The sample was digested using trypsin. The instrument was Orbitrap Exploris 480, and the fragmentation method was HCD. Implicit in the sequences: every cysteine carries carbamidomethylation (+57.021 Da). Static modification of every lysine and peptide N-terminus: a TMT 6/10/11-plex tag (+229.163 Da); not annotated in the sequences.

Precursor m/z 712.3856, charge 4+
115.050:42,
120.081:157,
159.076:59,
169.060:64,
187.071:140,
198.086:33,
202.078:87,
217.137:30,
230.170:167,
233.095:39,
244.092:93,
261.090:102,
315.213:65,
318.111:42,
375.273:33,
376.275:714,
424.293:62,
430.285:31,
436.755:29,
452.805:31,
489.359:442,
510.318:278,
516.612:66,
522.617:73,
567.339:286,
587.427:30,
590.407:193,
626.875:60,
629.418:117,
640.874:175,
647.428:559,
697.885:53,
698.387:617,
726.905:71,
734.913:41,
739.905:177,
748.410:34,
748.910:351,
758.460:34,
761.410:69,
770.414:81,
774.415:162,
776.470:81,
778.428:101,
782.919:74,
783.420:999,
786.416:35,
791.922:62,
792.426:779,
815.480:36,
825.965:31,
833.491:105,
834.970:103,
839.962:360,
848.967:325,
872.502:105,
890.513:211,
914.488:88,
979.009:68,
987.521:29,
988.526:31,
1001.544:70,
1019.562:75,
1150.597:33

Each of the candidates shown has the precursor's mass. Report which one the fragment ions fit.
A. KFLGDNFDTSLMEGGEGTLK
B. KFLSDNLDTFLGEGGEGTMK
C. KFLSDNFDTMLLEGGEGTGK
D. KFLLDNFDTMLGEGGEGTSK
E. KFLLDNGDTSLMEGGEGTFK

A, sequence KFLGDNFDTSLMEGGEGTLK. Matching the b and y ions to the spectrum gives 21 for A, 3 for B, 3 for C, 3 for D and 3 for E.

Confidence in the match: 99%
Labelled peaks: [(783.420, "b10-H2O²⁺"), (792.426, "b10²⁺"), (376.275, "y1"), (698.387, "b8²⁺"), (647.428, "y4"), (489.359, "y2"), (839.962, "b11-H2O²⁺"), (748.910, "b9²⁺"), (848.967, "b11²⁺"), (567.339, "b6²⁺"), (510.318, "b5²⁺"), (890.513, "y7"), (590.407, "y3"), (739.905, "b9-H2O²⁺"), (640.874, "b7²⁺"), (230.170, "whole tag"), (120.081, "immonium F"), (187.071, "int. EG"), (629.418, "y4-H2O"), (833.491, "y6"), (872.502, "y7-H2O"), (261.090, "int. ME"), (244.092, "int. EGG"), (914.488, "b12²⁺"), (776.470, "y5"), (1019.562, "y8"), (1001.544, "y8-H2O"), (979.009, "b13²⁺"), (315.213, "y4-H2O²⁺"), (169.060, "int. EG-H2O"), (424.293, "b3²⁺"), (159.076, "int. GT"), (318.111, "int. MEG"), (115.050, "int. GG"), (233.095, "int. ME-CO"), (815.480, "y6-H2O"), (758.460, "y5-H2O"), (1150.597, "y9"), (452.805, "b4²⁺"), (587.427, "b1"), (436.755, "y7-H2O²⁺")]